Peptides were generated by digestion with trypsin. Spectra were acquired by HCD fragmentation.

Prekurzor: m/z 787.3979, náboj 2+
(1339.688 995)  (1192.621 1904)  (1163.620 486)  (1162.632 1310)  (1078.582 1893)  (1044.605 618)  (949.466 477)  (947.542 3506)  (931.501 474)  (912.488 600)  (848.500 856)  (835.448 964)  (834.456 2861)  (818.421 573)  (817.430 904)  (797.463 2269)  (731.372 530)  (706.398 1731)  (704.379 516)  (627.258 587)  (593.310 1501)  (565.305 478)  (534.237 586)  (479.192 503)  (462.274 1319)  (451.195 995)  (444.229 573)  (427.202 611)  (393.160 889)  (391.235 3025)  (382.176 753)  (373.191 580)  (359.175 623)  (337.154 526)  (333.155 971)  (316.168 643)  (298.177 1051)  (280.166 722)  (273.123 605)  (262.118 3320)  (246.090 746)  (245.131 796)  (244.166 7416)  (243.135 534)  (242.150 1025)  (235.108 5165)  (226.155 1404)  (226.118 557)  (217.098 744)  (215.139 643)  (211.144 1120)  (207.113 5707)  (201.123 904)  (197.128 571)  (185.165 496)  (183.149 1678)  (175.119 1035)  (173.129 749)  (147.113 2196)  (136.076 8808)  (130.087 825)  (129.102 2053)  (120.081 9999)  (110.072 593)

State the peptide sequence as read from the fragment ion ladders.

The 2+ precursor at m/z 787.3979 corresponds to a neutral mass of 1572.781 Da.

y ladder, read from the C-terminal end, beginning with water plus a proton (19.018):
y1 147.113: +128.095 = K
y2 244.166: +97.053 = P
y3 391.235: +147.069 = F
y4 462.274: +71.039 = A
y5 593.310: +131.036 = M
y6 706.398: +113.088 = L/I
y7 834.456: +128.058 = Q
y8 947.542: +113.086 = L/I
y9 1078.582: +131.040 = M
y10 1192.621: +114.039 = N
y11 1339.688: +147.067 = F
Difference between MH+ and the last y ion: 234.10 = possibly A + Y, or F + S, or H + P (order not shown)

b ladder from the N-terminus, baseline proton = 1.007:
b2 235.108: +234.101 = possibly A + Y, or F + S, or H + P (order not shown)
b3 382.176: +147.068 = F
b5 627.258: +245.082 = possibly M + N (order not shown)

The steps fix <gap 234.101>FNMLQLMAFPK, where a mass stands for residues that they leave open. Read L as L or I.

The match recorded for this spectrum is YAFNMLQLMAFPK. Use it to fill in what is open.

YA accounts for the 234.101 gap (calc. 234.100).
Whole peptide: calculated 1572.783 Da, measured 1572.781.

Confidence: 0.99
Matched peaks:
120.081 → F immonium
129.102 → y1-H2O
130.087 → y1-NH3
136.076 → Y immonium
147.113 → y1
207.113 → a2
217.098 → b2-H2O
226.155 → y2-H2O
235.108 → b2
242.150 → internal-LQ
244.166 → y2
245.131 → internal-ML
246.090 → internal-NM
262.118 → internal-FN
316.168 → internal-LMA
333.155 → internal-AFN
359.175 → internal-NML
373.191 → internal-MLQ
382.176 → b3
391.235 → y3
393.160 → internal-FNM
444.229 → internal-QLMA
462.274 → y4
479.192 → b4-NH3
593.310 → y5
627.258 → b5
706.398 → y6
817.430 → y7-NH3
834.456 → y7
947.542 → y8
1078.582 → y9
1192.621 → y10
1339.688 → y11